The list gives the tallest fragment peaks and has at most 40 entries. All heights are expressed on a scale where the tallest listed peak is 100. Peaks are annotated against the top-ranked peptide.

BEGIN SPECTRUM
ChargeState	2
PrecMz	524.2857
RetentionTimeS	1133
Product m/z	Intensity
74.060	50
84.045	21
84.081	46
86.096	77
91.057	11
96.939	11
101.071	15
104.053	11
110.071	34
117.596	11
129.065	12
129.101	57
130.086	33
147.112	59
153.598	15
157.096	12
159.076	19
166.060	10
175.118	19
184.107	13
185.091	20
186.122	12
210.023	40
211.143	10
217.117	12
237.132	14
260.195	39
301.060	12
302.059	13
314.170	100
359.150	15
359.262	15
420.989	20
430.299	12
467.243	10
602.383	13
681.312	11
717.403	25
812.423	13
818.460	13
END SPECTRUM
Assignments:
y1	147.112
y2	260.195
y3	359.262
y4	430.299
y6	602.383
y7	717.403
y8	818.460
b2	129.065
y1-H2O	129.101
y1-NH3	130.086
a2	101.071
Imm-T	74.060
Imm-K-NH3	84.081
Imm-L/I	86.096
Best match: AGTTDTAAVIK
Estimated confidence: 99%
PTMs: none
Calculated monoisotopic mass: 1046.5608 Da
Error: -3.8 ppm
Backbone bonds with an ion: 8 of 10
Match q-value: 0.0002
Protein: Putative Leu/Ile/Val-binding protein, periplasmic-binding component of ABC transport system (NITMOv2_0197, A0A0K2G7P8)
Species: Nitrospira moscoviensis
Precursor neutral mass: 1046.557 Da
Order not fixed by the main ion series: A1-G2, T6-A7

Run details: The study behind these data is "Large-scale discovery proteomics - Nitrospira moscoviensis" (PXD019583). The specimen is from Nitrospira moscoviensis. Sample conditions: run type: fraction series; strain: M-1; genome: NZ_CP011801.1; material: cells; medium: NOB mineral salts medium with nitrite; setting: membrane bioreactor, steady state; extract: soluble protein fraction, high pH reversed-phase fractionated; fraction: high pH fraction 2. Digestion protease: trypsin. What were the spectra measured on? Q Exactive.